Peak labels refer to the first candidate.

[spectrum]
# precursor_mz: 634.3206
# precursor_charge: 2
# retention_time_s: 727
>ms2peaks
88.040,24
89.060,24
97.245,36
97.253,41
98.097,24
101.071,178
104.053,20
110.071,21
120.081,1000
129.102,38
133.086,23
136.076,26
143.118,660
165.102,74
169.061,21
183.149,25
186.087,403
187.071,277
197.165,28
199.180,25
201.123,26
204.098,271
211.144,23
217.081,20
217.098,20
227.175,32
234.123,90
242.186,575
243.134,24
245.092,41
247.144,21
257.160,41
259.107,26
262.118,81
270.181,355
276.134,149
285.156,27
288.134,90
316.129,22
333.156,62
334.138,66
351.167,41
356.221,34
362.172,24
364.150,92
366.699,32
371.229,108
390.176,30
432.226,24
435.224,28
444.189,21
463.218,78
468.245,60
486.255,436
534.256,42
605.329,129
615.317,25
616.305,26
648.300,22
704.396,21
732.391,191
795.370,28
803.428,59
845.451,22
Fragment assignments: 120.081 [imm. F]; 143.118 [a1]; 242.186 [a2]; 486.255 [b4]; 186.087 [y2-H2O]; 270.181 [b2]; 187.071 [y2-NH3]; 204.098 [y2]; 732.391 [b6]; 101.071 [imm. Q]; 276.134 [int(FQ)]; 371.229 [b3]; 364.150 [int(TDF)]; 234.123 [int(NF-CO)]; 262.118 [int(NF)]; 463.218 [int(VTDF)]; 334.138 [y3-NH3]; 333.156 [y3-H2O]; 468.245 [b4-H2O]; 803.428 [b7]; 351.167 [y3]; 390.176 [int(NFQ)]; 285.156 [int(VAN)]; 201.123 [int(VT)]; 615.317 [b5-H2O]; 362.172 [int(DFV)]; 88.040 [imm. D]; 432.226 [int(FVAN)]; 704.396 [a6]; 247.144 [int(FV)]; 217.081 [int(TD)]
Putative peptide: [+57.0215]-IVTDFVANFQG
Confidence in the match: 0.75
Other contenders: anything else - 0.25

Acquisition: The enzyme used for digestion was trypsin. The peptides were measured on Q Exactive HF.